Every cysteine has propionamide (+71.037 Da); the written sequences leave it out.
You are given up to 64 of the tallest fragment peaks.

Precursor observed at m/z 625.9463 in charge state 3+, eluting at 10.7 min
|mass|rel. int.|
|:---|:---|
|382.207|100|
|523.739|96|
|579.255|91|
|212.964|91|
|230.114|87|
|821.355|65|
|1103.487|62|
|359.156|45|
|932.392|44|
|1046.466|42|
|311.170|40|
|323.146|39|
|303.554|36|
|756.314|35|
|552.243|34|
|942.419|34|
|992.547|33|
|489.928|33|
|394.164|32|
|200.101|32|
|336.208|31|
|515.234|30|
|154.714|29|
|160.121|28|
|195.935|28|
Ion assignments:
| m/z | ion |
|---|---|
| 579.26 | y4 |
| 821.36 | y6 +NQ |
| 1046.47 | y8 +PQ |
| 523.74 | y8++ |
| 1103.49 | y9 +G |
| 552.24 | y9++ |
| 230.11 | b2 +TQ |
| 359.16 | b3 +E |
| 932.39 | y7-NH3 |
| 756.31 | b7-NH3 |
| 200.10 | int(AQ) |
Sequence: TQESAQQGPQNQEM(ox)QR [90%]
Mods: oxidation on M14; Chemical formula: C72H118N26O31S; Intensity explained: 52%; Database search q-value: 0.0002; Measured neutral mass: 1874.817 Da; Order taken from the database: T1-Q2, S4-Q7, P9-Q10, N11-Q12, E13-R16

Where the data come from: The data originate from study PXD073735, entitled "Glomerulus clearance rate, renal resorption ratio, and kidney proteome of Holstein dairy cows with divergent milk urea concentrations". Source species: Bos taurus. The peptides result from digestion with trypsin. The instrument was Q Exactive HF.